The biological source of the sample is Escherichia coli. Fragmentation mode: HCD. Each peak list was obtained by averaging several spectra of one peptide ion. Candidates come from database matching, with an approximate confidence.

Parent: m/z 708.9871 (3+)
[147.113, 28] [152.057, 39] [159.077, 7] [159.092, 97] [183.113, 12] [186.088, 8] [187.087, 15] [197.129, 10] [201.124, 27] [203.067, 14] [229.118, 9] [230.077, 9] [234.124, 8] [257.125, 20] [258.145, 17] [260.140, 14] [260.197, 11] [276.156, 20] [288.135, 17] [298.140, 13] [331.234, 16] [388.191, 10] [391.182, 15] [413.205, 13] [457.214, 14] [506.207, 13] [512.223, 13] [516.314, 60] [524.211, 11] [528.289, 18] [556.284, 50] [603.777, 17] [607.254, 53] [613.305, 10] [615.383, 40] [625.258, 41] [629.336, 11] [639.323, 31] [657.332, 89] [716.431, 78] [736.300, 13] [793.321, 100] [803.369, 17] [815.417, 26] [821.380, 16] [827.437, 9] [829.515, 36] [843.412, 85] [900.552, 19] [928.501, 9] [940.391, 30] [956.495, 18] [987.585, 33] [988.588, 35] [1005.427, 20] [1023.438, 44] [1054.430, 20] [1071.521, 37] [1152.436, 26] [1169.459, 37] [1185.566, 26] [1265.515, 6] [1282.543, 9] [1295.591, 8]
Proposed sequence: RENGVTWLDNFGETDDEK
Estimated confidence: very strong
Modified residues: none | Monoisotopic mass: 2123.9396 Da | Matched intensity: 60% | Order not fixed by the main ion series: R1-G4
Peak identities:
- 793.321: y_7
- 159.092: W immonium
- 657.332: b_6
- 843.412: b_7
- 607.254: y_5
- 556.284: b_5
- 1071.521: b_9
- 1169.459: y_10
- 639.323: b_6-18
- 940.391: y_8
- 147.113: y_1
- 201.124: internal VT
- 1152.436: y_10-17
- 1185.566: b_10
- 815.417: a_7
- 276.156: y_2
- 1054.430: y_9
- 956.495: b_8
- 528.289: a_5
- 258.145: y_2-18
- 288.135: internal TW
- 391.182: y_3
- 187.087: y_3-18^2
- 260.140: internal TW-28
- 457.214: b_4
- 413.205: b_7-18^2
- 506.207: y_4
- 736.300: y_6
- 183.113: internal VT-18
- 629.336: a_6
- 1282.543: y_11
- 928.501: a_8
- 229.118: internal LD
- 230.077: internal DN
- 1265.515: y_11-17